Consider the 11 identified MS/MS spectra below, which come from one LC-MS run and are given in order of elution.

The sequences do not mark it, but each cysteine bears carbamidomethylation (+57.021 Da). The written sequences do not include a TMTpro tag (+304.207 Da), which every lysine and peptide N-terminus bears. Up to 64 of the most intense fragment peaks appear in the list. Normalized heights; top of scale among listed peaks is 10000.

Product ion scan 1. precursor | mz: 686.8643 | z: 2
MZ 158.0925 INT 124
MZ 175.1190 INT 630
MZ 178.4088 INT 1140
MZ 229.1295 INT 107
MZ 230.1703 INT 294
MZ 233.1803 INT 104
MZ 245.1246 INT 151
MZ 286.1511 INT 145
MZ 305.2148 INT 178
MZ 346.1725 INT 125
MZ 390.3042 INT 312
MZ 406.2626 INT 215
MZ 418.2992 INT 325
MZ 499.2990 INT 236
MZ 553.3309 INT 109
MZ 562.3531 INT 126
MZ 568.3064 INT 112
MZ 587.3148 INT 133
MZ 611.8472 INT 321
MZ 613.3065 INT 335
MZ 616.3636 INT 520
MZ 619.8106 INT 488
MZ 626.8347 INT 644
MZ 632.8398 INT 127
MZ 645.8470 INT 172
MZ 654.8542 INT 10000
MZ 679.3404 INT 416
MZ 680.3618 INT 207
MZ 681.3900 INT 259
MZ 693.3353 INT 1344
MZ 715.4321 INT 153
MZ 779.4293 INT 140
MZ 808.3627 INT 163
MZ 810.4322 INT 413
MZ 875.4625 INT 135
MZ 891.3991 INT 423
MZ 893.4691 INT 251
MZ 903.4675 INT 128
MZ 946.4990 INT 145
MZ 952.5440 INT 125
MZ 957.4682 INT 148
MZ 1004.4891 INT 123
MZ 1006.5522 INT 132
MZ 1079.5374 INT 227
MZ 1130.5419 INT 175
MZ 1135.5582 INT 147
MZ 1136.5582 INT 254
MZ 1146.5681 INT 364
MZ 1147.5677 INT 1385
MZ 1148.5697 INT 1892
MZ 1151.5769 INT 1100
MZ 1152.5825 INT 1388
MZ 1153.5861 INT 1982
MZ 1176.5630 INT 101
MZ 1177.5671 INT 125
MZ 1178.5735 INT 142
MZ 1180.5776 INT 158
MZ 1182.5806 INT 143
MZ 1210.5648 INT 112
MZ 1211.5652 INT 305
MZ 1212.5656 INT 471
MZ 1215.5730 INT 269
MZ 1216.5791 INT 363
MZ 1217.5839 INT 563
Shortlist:
* TFQEM[Oxidation]IQR | 0.90
Molecular formula: C53[13C]7H98N14[15N]2O18S
Share of listed intensity explained: 9%
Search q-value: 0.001
Order not shown by the fragments: I6-Q7
Matched peaks:
ion	m/z
y1 +R	175.12
b1 +T	406.26
b2 +F	553.33
b3 +Q	681.39
b4 +E	810.43
b5 +M[Oxidation]	957.47
y1-NH3	158.09
y2-NH3	286.15
y4-CH4SO	499.30
y7-CH4SO	903.47
b5-CH4SO	893.47
b6-CH4SO	1006.55
cleaved tag	305.21

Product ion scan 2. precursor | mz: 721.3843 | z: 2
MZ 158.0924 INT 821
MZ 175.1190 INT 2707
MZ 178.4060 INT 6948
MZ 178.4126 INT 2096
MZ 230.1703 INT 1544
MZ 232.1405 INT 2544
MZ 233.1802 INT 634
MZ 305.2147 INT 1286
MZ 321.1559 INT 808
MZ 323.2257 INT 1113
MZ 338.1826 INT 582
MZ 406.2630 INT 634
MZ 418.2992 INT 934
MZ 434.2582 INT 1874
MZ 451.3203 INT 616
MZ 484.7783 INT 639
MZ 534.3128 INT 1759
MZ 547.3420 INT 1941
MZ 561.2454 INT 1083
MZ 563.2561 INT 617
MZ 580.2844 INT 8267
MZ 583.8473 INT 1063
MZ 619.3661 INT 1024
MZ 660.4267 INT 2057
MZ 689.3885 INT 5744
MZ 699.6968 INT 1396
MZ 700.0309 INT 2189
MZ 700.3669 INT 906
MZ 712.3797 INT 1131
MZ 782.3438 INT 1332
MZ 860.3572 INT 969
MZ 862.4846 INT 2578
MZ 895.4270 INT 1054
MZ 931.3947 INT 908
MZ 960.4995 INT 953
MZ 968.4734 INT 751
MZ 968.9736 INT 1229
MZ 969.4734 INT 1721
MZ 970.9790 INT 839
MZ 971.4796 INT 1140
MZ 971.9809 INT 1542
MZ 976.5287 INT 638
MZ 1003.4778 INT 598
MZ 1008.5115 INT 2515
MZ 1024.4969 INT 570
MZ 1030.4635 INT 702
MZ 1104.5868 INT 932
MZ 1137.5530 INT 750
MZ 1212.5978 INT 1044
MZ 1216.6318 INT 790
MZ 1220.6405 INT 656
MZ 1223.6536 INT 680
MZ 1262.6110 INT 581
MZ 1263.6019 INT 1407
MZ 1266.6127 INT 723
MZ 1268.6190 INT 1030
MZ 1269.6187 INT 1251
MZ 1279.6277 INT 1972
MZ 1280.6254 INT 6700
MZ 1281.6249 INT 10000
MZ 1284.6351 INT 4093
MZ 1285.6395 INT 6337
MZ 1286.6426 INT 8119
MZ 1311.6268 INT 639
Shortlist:
* ELISDNQYR | 0.99
Molecular formula: C56[13C]7H101N15[15N]2O21
Share of listed intensity explained: 26%
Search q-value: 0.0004
Order not shown by the fragments: S4-D5
Matched peaks:
ion	m/z
y1 +R	175.12
y2 +Y	338.18
y4 +NQ	580.28
y6 +SD	782.34
y7 +I	895.43
y8 +L	1008.51
b1 +E	434.26
b2 +L	547.34
b3 +I	660.43
b5 +SD	862.48
b6 +N	976.53
b7 +Q	1104.59
y1-NH3	158.09
y2-NH3	321.16
y4-NH3	563.26
a1	406.26
parent-H2O++	712.38
cleaved tag	305.21

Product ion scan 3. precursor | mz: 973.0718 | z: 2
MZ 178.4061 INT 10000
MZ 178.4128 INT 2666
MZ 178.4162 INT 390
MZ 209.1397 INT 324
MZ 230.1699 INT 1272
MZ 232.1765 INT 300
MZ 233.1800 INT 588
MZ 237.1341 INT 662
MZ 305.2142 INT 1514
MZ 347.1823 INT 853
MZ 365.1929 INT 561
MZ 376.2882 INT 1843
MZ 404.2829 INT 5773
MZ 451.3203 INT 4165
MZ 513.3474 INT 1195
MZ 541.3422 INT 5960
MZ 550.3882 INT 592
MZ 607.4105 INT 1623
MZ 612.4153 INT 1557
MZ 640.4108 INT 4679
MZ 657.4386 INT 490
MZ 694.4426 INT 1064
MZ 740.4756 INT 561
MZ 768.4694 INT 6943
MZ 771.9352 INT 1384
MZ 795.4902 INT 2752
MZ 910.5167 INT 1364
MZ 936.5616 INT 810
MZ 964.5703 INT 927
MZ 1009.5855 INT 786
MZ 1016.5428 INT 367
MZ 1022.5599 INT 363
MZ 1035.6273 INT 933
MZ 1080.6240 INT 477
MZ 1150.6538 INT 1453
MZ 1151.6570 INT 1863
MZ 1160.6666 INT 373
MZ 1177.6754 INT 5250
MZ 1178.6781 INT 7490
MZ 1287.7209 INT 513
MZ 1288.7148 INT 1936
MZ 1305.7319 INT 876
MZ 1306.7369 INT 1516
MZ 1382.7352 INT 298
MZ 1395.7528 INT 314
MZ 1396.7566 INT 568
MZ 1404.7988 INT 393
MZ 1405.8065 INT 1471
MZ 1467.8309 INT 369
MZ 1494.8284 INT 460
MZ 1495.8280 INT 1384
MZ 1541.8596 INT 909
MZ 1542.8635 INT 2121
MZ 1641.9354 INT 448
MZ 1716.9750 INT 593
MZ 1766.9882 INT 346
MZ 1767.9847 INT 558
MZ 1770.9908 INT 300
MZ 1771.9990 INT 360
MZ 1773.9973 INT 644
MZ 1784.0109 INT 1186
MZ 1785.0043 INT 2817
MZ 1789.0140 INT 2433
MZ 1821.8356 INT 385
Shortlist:
* VHVQPAVDTSGVK | 0.99
Molecular formula: C74[13C]14H147N19[15N]4O25
Share of listed intensity explained: 64%
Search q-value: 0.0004
Order not shown by the fragments: none
Matched peaks:
ion	m/z
y1 +K	451.32
y2 +V	550.39
y3 +G	607.41
y4 +S	694.44
y5 +T	795.49
y6 +D	910.52
y7 +V	1009.59
y8 +A	1080.62
y9 +P	1177.68
y10 +Q	1305.73
y11 +V	1404.80
y12 +H	1541.86
b1 +V	404.28
b2 +H	541.34
b3 +V	640.41
b4 +Q	768.47
b6 +PA	936.56
b7 +V	1035.63
b8 +D	1150.65
b11 +TSG	1395.75
b12 +V	1494.83
y10-H2O	1287.72
y10-NH3	1288.71
a1	376.29
a2	513.35
a3	612.42
a4	740.48
internal HV-CO	209.14
internal HV	237.13
internal HVQ	365.19
cleaved tag	305.21
b8 isotope	1151.66
y9 isotope	1178.68

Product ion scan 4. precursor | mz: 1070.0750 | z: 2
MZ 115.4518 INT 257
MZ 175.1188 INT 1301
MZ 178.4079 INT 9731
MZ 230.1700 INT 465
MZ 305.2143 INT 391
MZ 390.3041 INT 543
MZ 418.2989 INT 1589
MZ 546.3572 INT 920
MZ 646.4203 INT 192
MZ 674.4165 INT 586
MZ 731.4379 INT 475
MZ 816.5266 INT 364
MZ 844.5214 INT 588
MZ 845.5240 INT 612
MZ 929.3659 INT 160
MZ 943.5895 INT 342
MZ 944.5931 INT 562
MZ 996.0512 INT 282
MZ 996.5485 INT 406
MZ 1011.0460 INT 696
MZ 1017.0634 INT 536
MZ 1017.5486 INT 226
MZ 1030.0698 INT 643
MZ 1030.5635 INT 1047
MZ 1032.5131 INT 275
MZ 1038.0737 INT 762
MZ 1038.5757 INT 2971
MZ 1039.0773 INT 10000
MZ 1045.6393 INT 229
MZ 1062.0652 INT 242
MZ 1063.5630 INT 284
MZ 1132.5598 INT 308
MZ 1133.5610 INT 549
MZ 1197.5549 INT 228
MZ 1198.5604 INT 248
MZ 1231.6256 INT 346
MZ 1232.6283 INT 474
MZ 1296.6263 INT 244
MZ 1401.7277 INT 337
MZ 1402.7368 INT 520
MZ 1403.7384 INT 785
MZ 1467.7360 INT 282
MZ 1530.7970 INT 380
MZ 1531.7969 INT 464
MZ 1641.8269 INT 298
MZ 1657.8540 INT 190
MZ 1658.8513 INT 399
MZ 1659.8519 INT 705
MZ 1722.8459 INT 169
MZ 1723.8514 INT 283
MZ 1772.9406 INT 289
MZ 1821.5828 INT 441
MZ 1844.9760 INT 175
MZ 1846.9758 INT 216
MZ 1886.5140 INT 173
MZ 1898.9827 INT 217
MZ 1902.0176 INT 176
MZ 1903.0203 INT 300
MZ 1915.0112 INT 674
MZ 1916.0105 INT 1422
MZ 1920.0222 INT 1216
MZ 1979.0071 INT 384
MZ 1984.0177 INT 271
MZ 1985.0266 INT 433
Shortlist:
* LQQGIVTSTTQQM[Oxidation]IDR | 0.90
Molecular formula: C83[13C]7H156N24[15N]2O31S
Share of listed intensity explained: 23%
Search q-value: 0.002
Order not shown by the fragments: T7-D15
Matched peaks:
ion	m/z
y1 +R	175.12
b1 +L	418.30
b2 +Q	546.36
b3 +Q	674.42
b4 +G	731.44
b5 +I	844.52
b6 +V	943.59
y10-CH4SO	1132.56
y11-CH4SO	1231.63
y13-CH4SO	1401.73
y15-CH4SO	1657.85
a1	390.30
a3	646.42
a5	816.53
parent-CH4SO++	1038.07
cleaved tag	305.21
b5 isotope	845.52
y11-CH4SO isotope	1232.63
y13-CH4SO isotope	1402.74
y13-CH4SO 2nd isotope	1403.74

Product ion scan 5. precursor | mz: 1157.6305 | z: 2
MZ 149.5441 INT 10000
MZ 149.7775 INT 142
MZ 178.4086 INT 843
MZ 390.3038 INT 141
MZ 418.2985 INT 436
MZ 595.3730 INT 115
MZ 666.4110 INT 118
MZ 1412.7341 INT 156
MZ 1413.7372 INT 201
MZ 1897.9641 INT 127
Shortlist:
* LPSAQTPNGTDYVASGK | 0.90
Molecular formula: C89[13C]14H166N22[15N]4O33
Share of listed intensity explained: 10%
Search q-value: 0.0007
Order not shown by the fragments: P2-T6, P7-V13, S15-K17
Matched peaks:
ion	m/z
y3 +SGK	595.37
y4 +A	666.41
y11	1412.73
b1 +L	418.30
a1	390.30
y11 isotope	1413.74

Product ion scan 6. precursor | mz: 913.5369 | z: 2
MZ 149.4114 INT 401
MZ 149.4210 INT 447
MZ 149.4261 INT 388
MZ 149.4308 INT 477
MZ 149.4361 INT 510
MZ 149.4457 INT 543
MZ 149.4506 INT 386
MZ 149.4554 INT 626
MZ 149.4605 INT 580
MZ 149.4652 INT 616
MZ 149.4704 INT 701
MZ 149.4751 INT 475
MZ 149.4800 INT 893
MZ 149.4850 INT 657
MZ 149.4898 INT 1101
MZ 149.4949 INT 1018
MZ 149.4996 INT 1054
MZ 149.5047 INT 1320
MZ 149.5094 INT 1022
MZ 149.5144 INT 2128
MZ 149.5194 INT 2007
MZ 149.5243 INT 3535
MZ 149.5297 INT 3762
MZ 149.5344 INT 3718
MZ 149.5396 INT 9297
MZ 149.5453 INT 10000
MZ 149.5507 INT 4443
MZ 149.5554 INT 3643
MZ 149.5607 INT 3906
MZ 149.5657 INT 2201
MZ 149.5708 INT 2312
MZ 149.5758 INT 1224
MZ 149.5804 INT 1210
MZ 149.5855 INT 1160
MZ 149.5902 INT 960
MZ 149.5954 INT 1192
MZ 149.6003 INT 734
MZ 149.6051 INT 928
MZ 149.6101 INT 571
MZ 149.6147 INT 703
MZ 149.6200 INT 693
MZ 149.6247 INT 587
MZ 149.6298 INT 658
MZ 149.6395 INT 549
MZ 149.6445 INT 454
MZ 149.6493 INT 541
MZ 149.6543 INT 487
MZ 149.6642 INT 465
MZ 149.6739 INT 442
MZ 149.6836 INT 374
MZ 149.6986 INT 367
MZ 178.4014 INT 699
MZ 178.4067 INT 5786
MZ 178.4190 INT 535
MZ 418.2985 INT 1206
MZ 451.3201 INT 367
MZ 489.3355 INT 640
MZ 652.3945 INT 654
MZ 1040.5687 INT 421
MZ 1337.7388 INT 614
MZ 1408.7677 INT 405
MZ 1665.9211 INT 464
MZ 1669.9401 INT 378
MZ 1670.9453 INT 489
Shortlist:
* IAPTVTTWSNK | 0.90
Molecular formula: C71[13C]14H138N16[15N]4O23
Share of listed intensity explained: 5%
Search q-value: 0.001
Order not shown by the fragments: P3-V5, T6-W8, S9-N10
Matched peaks:
ion	m/z
y1 +K	451.32
y3 +SN	652.39
y6 +TTW	1040.57
y9 +PTV	1337.74
y10 +A	1408.77
b1 +I	418.30
b2 +A	489.34

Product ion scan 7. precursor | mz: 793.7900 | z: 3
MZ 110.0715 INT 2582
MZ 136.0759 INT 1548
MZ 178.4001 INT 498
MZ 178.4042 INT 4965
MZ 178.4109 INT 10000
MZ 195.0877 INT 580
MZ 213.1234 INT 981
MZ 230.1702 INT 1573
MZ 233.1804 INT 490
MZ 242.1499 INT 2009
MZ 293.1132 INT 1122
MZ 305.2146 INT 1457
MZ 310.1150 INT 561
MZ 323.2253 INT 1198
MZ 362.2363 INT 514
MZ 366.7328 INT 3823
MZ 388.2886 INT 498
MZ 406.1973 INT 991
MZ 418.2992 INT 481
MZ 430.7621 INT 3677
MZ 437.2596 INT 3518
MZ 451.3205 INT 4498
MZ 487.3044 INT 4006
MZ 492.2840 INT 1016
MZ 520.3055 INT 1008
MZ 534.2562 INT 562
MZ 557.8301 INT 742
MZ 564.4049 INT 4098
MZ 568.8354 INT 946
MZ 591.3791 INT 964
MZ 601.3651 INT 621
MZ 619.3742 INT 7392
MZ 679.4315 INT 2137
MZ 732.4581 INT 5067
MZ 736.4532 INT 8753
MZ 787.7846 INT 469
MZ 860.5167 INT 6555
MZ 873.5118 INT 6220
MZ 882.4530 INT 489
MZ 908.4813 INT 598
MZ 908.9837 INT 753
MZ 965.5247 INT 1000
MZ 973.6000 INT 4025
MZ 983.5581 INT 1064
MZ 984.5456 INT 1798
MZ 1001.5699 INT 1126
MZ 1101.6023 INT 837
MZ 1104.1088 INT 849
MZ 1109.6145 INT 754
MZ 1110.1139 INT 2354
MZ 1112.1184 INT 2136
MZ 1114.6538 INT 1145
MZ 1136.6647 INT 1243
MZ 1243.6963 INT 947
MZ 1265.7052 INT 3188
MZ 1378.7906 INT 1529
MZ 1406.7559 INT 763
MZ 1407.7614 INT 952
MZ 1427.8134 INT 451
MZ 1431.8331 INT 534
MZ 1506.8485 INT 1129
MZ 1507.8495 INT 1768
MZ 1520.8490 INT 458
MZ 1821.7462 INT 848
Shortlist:
* GTGVIQLYEIQHGDLK | 0.99
Molecular formula: C95[13C]14H177N23[15N]4O31
Share of listed intensity explained: 66%
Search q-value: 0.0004
Order not shown by the fragments: T2-G3
Matched peaks:
ion	m/z
y1 +K	451.32
y2 +L	564.40
y3 +D	679.43
y4 +G	736.45
y5 +H	873.51
y5++	437.26
y6 +Q	1001.57
y7 +I	1114.65
y7++	557.83
y8 +E	1243.70
y9 +Y	1406.76
b1 +G	362.24
b3 +TG	520.31
b4 +V	619.37
b5 +I	732.46
b6 +Q	860.52
b7 +L	973.60
b8 +Y	1136.66
b9 +E	1265.71
b10 +I	1378.79
b11 +Q	1506.85
b14++ +HGD	908.48
y6-H2O	983.56
y6-NH3	984.55
y6-H2O++	492.28
b4-H2O	601.37
a4	591.38
parent-H2O+++	787.78
internal HG	195.09
internal IQ	242.15
internal YE	293.11
internal HGD	310.12
internal LYE	406.20
internal QLYE	534.26
immonium H	110.07
immonium Y	136.08
cleaved tag	305.21
b14++ isotope	908.98
y9 isotope	1407.76
b11 isotope	1507.85

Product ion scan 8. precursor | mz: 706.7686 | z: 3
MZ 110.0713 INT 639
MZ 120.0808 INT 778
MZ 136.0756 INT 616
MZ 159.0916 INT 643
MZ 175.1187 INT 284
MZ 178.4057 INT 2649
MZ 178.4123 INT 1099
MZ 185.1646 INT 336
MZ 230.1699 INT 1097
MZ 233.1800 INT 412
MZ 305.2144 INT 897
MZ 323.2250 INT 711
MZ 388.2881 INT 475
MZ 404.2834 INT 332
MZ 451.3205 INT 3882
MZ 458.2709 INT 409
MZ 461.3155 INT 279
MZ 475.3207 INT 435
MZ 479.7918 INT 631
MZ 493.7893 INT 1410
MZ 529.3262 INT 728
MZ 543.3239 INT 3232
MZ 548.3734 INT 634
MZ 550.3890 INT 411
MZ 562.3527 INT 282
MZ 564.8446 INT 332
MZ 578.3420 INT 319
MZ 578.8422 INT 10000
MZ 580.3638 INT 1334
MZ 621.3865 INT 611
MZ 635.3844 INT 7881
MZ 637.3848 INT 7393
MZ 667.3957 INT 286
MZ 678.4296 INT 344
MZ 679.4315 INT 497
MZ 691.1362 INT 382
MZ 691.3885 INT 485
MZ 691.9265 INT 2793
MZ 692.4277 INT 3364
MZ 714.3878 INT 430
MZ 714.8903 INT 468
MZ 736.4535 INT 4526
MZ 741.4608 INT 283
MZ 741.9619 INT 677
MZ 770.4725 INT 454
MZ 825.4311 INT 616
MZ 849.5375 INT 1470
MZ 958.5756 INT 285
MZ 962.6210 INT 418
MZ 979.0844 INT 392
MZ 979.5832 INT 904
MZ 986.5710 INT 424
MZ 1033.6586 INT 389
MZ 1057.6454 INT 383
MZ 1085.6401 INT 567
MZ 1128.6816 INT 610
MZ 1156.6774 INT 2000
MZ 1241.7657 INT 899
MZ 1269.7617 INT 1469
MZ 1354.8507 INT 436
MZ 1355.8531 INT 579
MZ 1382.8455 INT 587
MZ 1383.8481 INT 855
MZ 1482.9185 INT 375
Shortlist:
* RPNGVSAVALLVGEK | 0.99
Molecular formula: C82[13C]14H166N22[15N]4O26
Share of listed intensity explained: 74%
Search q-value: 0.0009
Order not shown by the fragments: P2-S6
Matched peaks:
ion	m/z
y1 +K	451.32
y2 +E	580.36
y3 +G	637.38
y4 +V	736.45
y5 +L	849.54
y6 +L	962.62
y7 +A	1033.66
b1 +R	461.32
b6++	458.27
b7 +A	986.57
b7++	493.79
b8 +V	1085.64
b8++	543.32
b9 +A	1156.68
b9++	578.84
b10 +L	1269.76
b10++	635.38
b11 +L	1382.85
b11++	691.93
b12++ +V	741.46
y2-H2O	562.35
a7	958.58
a8	1057.65
a9	1128.68
a10	1241.77
a11	1354.85
cleaved tag	305.21
b11++ isotope	692.43
a11 isotope	1355.85
b11 isotope	1383.85

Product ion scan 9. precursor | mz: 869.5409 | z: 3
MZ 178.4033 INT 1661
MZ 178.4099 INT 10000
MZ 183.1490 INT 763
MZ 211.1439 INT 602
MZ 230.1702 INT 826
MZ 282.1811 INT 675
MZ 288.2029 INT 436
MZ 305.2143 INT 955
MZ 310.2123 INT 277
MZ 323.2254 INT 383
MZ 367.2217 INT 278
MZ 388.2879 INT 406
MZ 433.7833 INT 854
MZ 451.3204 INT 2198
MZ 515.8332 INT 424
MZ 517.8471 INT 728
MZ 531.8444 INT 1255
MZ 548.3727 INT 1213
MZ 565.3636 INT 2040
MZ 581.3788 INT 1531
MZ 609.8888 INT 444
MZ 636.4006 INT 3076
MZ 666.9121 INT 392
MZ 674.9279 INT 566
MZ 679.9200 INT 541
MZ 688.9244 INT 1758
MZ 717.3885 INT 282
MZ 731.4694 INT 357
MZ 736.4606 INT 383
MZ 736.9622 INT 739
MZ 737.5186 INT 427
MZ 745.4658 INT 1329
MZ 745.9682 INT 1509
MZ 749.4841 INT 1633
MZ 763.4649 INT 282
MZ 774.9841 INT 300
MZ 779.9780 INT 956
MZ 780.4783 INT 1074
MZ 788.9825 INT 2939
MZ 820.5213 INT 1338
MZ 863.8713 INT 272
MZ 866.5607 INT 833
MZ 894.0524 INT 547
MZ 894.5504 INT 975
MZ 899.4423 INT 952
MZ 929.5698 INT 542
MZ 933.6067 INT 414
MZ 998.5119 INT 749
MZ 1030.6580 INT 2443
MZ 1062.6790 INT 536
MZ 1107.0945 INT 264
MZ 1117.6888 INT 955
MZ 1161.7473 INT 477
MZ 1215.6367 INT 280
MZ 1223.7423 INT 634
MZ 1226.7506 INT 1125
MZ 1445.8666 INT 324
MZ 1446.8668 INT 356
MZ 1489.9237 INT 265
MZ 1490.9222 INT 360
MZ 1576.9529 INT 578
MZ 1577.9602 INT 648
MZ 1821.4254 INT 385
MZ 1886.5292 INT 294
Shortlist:
* KEPVVGGTLSPLALANK | 0.99
Molecular formula: C100[13C]21H207N23[15N]6O32
Share of listed intensity explained: 63%
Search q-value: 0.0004
Order not shown by the fragments: P3-V4, G7-T8
Matched peaks:
ion	m/z
y1 +K	451.32
y2 +N	565.36
y3 +A	636.40
y4 +L	749.48
y5 +A	820.52
y6 +L	933.61
y7 +P	1030.66
y7++	515.83
y8 +S	1117.69
y12	1445.87
b1 +K	737.52
b2 +E	866.56
b2++	433.78
b4 +PV	1062.68
b4++	531.84
b5 +V	1161.75
b5++	581.38
b6++ +G	609.89
b8++ +GT	688.92
b9 +L	1489.92
b9++	745.47
b10 +S	1576.95
b10++	788.98
b12++ +PL	894.05
b13++ +A	929.57
y4-H2O	731.47
b8-H2O++	679.92
b9-H2O++	736.46
b10-H2O++	779.98
parent-NH3+++	863.87
internal PL-CO	183.15
internal PL	211.14
internal PLA	282.18
cleaved tag	305.21
b9++ isotope	745.97
b10-H2O++ isotope	780.48
b12++ isotope	894.55
y12 isotope	1446.87
b9 isotope	1490.92
b10 isotope	1577.96

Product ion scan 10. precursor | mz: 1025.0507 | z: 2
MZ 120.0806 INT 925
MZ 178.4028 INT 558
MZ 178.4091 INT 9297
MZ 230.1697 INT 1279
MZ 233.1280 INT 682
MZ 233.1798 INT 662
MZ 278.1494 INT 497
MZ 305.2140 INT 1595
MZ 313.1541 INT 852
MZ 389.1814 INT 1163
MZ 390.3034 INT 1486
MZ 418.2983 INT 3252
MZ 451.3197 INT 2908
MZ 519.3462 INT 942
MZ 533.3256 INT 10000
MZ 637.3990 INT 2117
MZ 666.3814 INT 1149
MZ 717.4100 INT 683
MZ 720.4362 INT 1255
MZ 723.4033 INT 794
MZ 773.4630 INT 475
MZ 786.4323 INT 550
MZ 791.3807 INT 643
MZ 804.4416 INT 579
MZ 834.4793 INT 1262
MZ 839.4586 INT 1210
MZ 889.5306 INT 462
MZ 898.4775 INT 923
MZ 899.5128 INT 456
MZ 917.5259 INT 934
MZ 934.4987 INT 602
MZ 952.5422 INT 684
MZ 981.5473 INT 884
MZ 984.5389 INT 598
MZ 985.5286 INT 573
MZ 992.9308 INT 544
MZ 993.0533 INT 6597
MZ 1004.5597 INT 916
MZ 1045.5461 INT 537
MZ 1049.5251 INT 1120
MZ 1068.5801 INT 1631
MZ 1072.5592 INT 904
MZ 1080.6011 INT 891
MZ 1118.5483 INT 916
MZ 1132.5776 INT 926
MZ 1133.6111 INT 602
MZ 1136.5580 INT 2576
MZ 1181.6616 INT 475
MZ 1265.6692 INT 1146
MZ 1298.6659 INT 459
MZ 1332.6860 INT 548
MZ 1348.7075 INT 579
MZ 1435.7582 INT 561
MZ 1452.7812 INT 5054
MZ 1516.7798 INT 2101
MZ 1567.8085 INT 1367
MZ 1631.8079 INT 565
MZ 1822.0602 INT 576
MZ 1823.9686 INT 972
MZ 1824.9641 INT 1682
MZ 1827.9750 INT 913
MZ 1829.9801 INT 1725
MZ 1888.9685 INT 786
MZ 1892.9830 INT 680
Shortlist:
* IDPSSLSFNM[Oxidation]WK | 0.99
Molecular formula: C81[13C]14H147N17[15N]4O26S
Share of listed intensity explained: 58%
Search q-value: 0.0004
Order not shown by the fragments: P3-S4
Matched peaks:
ion	m/z
y1 +K	451.32
y2 +W	637.40
y4 +NM[Oxidation]	898.48
y5 +F	1045.55
y6 +S	1132.58
y8 +SL	1332.69
y10 +PS	1516.78
y11 +D	1631.81
b1 +I	418.30
b2 +D	533.33
b4 +PS	717.41
b5 +S	804.44
b6 +L	917.53
b7 +S	1004.56
b9 +FN	1265.67
y3-CH4SO	720.44
y4-CH4SO	834.48
y5-CH4SO	981.55
y6-CH4SO	1068.58
y7-CH4SO	1181.66
y10-CH4SO	1452.78
y11-CH4SO	1567.81
b5-H2O	786.43
b6-H2O	899.51
b8-H2O	1133.61
b10-CH4SO	1348.71
a1	390.30
a6	889.53
parent-CH4SO++	993.05
immonium F	120.08
cleaved tag	305.21

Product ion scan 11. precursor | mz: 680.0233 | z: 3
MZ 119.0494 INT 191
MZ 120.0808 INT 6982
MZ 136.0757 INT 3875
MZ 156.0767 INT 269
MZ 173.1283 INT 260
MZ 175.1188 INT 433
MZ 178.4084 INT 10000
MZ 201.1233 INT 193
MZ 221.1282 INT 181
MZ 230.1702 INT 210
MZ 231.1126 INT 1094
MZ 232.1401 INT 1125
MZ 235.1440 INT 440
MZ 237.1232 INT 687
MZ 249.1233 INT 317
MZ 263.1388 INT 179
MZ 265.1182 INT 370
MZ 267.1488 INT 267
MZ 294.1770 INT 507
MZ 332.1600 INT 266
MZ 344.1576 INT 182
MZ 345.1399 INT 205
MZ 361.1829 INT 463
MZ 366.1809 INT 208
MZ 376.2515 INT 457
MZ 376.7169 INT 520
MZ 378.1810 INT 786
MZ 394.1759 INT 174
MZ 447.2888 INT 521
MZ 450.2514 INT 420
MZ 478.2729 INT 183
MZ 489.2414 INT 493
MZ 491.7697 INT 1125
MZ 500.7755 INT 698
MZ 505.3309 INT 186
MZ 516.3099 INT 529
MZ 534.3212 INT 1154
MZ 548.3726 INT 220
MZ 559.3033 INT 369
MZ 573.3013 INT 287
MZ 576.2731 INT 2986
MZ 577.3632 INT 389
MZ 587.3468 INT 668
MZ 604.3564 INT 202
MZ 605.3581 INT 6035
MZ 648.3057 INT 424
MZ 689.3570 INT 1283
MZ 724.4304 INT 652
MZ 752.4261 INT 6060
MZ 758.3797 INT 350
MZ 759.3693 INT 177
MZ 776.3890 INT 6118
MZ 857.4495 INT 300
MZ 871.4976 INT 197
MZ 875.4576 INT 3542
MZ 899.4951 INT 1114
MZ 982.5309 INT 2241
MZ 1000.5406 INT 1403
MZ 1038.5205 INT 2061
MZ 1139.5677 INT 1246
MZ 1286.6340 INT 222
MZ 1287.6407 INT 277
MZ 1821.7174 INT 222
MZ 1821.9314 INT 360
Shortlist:
* AASAFFTYVSLSQEGR | 0.99
Molecular formula: C86[13C]7H141N21[15N]2O28
Share of listed intensity explained: 76%
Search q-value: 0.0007
Order not shown by the fragments: none
Matched peaks:
ion	m/z
y1 +R	175.12
y2 +G	232.14
y3 +E	361.18
y4 +Q	489.24
y5 +S	576.27
y6 +L	689.36
y7 +S	776.39
y8 +V	875.46
y9 +Y	1038.52
y10 +T	1139.57
y11 +F	1286.63
b1 +A	376.25
b2 +A	447.29
b3 +S	534.32
b4 +A	605.36
b5 +F	752.43
b6 +F	899.50
b7 +T	1000.54
y3-NH3	344.16
y7-H2O	758.38
y7-NH3	759.37
y8-H2O	857.45
b3-H2O	516.31
b4-H2O	587.35
b7-H2O	982.53
a4	577.36
a5	724.43
a6	871.50
internal SL-CO	173.13
internal SL	201.12
internal FT-CO	221.13
internal FT-H2O	231.11
internal YV-CO	235.14
internal TY-CO	237.12
internal FT	249.12
internal YV	263.14
internal TY	265.12
internal SQE	345.14
internal AFF	366.18
immonium F	120.08
immonium Y	136.08
y11 isotope	1287.64

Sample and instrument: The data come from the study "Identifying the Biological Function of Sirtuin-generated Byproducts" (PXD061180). The biological material was derived from Homo sapiens. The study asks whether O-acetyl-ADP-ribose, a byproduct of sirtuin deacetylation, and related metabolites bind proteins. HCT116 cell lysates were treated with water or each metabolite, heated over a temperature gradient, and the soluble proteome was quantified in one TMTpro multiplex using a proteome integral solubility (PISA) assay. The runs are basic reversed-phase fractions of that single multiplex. Conditions of this sample: strain: HCT116; material: cell lysate; extract: soluble fraction after 48-58 °C heat gradient; multiplexed treatments: water control, O-acetyl-ADP-ribose, ADP-ribose, nicotinamide, NAD, AMP (1 mM each). Digestion protease: trypsin. Data were collected with HCD fragmentation on Orbitrap Fusion Lumos.